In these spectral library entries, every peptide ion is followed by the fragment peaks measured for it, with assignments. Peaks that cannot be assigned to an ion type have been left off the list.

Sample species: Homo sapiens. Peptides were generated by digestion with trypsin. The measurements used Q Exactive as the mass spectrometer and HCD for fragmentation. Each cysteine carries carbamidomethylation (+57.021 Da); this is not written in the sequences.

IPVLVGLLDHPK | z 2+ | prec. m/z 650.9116
110.0729: 40 [immonium H]
129.1035: 94 [y1-H2O+]
147.1147: 32 [y1+]
183.1521: 29 [a2+]
211.1469: 51 [b2+]
244.1704: 47 [y2+]
310.2163: 99 [b3+]
342.2072: 94 [internal-LLD]
381.2232: 23 [y3+]
423.3034: 25 [b4+]
594.3763: 69 [y11++]
609.3427: 17 [y5+]
722.4250: 18 [y6+]
779.4496: 100 [y7+]
878.5159: 75 [y8+]
991.6006: 76 [y9+]
1072.6533: 63 [y10-H2O+]
1073.6370: 31 [y10-NH3+]
1090.6710: 40 [y10+]
Match confidence: near certain, 99%